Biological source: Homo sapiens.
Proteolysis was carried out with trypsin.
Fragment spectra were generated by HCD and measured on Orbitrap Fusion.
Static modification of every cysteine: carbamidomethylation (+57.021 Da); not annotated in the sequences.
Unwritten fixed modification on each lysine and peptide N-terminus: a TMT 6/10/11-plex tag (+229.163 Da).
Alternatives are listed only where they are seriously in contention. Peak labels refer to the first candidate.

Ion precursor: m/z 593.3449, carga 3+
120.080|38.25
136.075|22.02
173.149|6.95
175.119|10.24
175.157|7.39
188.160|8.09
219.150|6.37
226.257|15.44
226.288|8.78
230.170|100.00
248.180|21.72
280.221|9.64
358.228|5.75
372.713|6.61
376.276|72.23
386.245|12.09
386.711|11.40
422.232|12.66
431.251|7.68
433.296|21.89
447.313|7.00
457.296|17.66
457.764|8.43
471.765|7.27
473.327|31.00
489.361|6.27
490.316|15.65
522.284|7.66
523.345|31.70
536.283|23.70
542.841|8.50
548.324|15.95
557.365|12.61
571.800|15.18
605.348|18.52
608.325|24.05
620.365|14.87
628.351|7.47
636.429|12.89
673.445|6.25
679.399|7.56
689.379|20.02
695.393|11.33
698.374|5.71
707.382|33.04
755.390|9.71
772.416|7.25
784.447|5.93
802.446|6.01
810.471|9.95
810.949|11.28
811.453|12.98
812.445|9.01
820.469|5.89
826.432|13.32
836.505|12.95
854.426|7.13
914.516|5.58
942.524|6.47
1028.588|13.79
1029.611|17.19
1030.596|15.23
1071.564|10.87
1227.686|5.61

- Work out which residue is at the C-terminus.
  K (lysine).

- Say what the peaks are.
  immonium F 120.080 | tag ion 230.170 | y1+ 376.276 | b4++ 386.711 | b5++ 422.232 | b6++ 471.765 | y2+ 523.345 | b7++ 536.283 | b8++ 571.800 | b9++ 628.351 | y3+ 636.429 | b4-NH3+ 755.390 | b4+ 772.416 | b5-NH3+ 826.432 | y5+ 836.505 | b6+ 942.524 | b7+ 1071.564

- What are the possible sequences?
  1. ERQEAVEALFK [0.98]